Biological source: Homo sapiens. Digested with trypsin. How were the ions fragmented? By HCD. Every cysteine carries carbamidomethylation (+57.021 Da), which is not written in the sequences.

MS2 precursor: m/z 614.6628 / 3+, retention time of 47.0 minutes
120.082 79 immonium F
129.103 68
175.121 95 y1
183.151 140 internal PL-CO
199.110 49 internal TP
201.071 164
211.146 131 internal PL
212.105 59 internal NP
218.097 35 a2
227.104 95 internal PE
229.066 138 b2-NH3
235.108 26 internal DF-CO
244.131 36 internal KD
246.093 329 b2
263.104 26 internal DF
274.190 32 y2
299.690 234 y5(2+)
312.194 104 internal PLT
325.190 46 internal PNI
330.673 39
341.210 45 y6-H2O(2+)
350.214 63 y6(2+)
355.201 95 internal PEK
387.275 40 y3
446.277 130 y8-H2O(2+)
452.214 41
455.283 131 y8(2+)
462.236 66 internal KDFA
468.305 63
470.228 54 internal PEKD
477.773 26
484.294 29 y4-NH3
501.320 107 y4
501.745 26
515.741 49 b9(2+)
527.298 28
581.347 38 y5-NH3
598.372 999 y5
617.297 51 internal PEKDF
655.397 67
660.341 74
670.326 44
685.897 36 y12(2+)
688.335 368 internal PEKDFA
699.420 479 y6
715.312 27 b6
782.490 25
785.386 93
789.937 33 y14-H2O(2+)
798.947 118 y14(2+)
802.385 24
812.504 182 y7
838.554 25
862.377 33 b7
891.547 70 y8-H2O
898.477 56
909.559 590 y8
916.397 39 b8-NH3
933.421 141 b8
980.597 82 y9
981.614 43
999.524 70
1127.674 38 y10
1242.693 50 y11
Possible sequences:
  MNPEKDFAPLTPNIVR: firm, 99%
Modifications: none; Calculated monoisotopic mass: 1840.9506 Da; Precursor error: +8.7 ppm; Backbone bonds with an ion: 13 of 15; Protein: Protein VAC14 homolog (VAC14, Q08AM6); Protein's organism: Homo sapiens